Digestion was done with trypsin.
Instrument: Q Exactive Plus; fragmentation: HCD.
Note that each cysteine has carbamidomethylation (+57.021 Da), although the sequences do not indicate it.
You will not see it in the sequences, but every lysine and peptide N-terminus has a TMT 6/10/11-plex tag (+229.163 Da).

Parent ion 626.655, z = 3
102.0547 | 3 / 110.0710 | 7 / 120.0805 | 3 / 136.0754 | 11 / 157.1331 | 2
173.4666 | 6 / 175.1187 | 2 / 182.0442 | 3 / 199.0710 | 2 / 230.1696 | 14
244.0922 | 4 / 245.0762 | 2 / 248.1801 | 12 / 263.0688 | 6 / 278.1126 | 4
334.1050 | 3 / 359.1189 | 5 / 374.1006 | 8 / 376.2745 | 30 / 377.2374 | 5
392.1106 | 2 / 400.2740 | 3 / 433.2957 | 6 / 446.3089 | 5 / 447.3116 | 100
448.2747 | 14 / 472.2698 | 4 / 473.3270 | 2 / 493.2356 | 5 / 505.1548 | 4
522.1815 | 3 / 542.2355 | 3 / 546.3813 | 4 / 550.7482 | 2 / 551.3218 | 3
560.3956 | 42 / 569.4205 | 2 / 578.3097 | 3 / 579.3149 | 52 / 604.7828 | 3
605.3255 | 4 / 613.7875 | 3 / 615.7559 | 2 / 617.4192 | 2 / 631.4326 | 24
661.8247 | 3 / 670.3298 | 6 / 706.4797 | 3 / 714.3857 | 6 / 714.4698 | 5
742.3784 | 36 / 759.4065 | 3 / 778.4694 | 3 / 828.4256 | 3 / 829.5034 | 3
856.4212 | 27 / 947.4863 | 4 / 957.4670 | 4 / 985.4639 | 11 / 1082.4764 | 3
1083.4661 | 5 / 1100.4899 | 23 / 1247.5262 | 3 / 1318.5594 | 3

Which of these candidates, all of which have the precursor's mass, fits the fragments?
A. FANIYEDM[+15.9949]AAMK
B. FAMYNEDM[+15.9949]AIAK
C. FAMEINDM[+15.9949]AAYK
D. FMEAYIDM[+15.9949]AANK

Pick B, FAMYNEDM[+15.9949]AIAK.

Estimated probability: 99%
Ions assigned:
102.0547,imm E
120.0805,imm F
136.0754,imm Y
230.1696,whole tag
244.0922,internal NE
245.0762,internal ED
263.0688,internal DM[+15.9949]
278.1126,internal YN
334.1050,internal DM[+15.9949]A
359.1189,internal NED
374.1006,internal EDM[+15.9949]-H2O
376.2745,y1+
377.2374,b1+
392.1106,internal EDM[+15.9949]
447.3116,y2+
448.2747,b2+
522.1815,internal YNED
551.3218,a3+
560.3956,y3+
579.3149,b3+
605.3255,prec-CH4SO+++
631.4326,y4+
714.3857,a4+
714.4698,y5-CH4SO+
742.3784,b4+
778.4694,y5+
828.4256,a5+
856.4212,b5+
957.4670,a6+
985.4639,b6+
1082.4764,b7-H2O+
1083.4661,b7-NH3+
1100.4899,b7+
1247.5262,b8+
1318.5594,b9+